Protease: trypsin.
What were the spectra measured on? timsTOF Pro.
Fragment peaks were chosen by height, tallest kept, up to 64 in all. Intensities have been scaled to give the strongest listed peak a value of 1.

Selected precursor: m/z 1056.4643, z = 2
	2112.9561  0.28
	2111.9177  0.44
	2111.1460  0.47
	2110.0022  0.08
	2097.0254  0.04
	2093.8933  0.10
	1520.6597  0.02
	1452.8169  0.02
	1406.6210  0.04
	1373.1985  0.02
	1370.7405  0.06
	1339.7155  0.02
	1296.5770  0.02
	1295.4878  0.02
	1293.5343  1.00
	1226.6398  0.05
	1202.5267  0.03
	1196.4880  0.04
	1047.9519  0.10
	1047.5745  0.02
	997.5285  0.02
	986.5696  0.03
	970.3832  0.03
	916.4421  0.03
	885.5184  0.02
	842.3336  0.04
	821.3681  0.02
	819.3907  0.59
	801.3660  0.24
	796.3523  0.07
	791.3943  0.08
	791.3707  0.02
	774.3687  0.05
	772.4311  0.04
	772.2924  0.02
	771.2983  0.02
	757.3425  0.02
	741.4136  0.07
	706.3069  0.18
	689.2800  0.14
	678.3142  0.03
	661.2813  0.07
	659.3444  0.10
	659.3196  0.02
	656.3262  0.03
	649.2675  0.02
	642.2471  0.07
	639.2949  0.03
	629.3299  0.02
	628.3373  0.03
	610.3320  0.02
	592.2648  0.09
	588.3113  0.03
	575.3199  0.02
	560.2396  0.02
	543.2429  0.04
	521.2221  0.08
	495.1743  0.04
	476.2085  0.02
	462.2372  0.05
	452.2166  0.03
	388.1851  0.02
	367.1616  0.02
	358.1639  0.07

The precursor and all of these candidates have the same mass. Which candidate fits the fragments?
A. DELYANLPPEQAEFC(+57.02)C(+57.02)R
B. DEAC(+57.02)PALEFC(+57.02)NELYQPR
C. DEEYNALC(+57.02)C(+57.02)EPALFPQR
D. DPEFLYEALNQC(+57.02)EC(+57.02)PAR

A, DELYANLPPEQAEFC(+57.02)C(+57.02)R. The matched b and y ions number 16 for A, 1 for B, 1 for C and 0 for D.

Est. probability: 0.99
Marked peaks: 358.1639 [b3], 452.2166 [int(PPEQ)], 462.2372 [int(LYAN)], 495.1743 [y3], 521.2221 [b4], 592.2648 [b5], 642.2471 [y4], 678.3142 [a6], 689.2800 [b6-NH3], 706.3069 [b6], 771.2983 [y5], 791.3943 [a7], 796.3523 [y13^2], 801.3660 [b7-H2O], 819.3907 [b7], 842.3336 [y6], 916.4421 [b8], 970.3832 [y7], 1047.9519 [p-NH3^2], 1196.4880 [y9], 1293.5343 [y10], 1406.6210 [y11], 1520.6597 [y12], 2111.9177 [p]